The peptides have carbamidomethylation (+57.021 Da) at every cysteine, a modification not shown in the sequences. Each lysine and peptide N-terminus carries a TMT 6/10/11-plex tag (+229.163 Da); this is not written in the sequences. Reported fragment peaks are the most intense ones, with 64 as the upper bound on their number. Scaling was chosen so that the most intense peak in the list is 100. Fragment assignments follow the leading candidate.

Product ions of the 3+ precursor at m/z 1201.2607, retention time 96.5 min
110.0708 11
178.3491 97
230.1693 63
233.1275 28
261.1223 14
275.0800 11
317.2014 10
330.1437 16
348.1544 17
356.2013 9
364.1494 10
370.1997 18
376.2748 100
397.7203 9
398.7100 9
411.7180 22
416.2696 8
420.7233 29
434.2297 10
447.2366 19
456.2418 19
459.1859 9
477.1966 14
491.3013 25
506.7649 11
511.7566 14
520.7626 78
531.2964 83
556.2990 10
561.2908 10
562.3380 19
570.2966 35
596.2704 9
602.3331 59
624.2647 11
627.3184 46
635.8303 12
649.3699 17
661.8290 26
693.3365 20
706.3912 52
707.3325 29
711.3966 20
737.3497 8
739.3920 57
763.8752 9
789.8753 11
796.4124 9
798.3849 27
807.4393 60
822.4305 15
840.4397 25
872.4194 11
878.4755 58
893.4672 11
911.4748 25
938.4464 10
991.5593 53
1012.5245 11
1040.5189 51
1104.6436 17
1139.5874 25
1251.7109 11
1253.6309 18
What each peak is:
376.27 y1
531.30 b3
520.76 b8²⁺
230.17 whole tag
807.44 y6
602.33 b4
878.48 y7
739.39 b5
991.56 y8
706.39 y5
1040.52 b8
627.32 b10²⁺
570.30 b9²⁺
707.33 b11²⁺
420.72 b6²⁺
233.13 int PY-CO
798.38 b13-H2O²⁺
491.30 y2
911.47 b7
1139.59 b9
840.44 b6
411.72 b6-H2O²⁺
711.40 a5
447.24 b7-H2O²⁺
562.34 y3
456.24 b7²⁺
1253.63 b10
370.20 b5²⁺
649.37 y4
348.15 int PYS
1104.64 y9
330.14 int PYS-H2O
822.43 b6-H2O
511.76 b8-H2O²⁺
477.20 int PYSE
261.12 int PY
1012.52 a8
275.08 int NC
110.07 Imm-H
893.47 b7-H2O
872.42 b14-NH3²⁺
624.26 int PYSEF
1251.71 y10
364.15 int SEF
561.29 b9-H2O²⁺
317.20 b1
763.88 b12²⁺
737.35 int PYSEFI
416.27 b2
First choice: SVDAHTAEVNCLSFNPYSEFILATGSADK
Assignment confidence: 99%
Alternatives: nothing close
Elemental formula: C153[13C]8H247N37[15N]2O52S
Theoretical neutral mass: 3600.7812 Da
Precursor mass error: -5.8 ppm
Intensity explained: 84%
Bond coverage: 22 of 28
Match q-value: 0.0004
Protein match: Histone-binding protein RBBP4 (RBBP4, Q09028)
Precursor neutral mass: 3600.760 Da
Termini: one end was not made by the enzyme

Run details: Organisms in this study: Homo sapiens and Mus musculus. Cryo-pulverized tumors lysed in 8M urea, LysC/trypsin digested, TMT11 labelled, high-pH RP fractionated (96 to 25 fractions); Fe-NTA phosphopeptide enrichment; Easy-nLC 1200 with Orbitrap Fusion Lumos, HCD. The enzyme used for digestion was trypsin. Fragmented using HCD.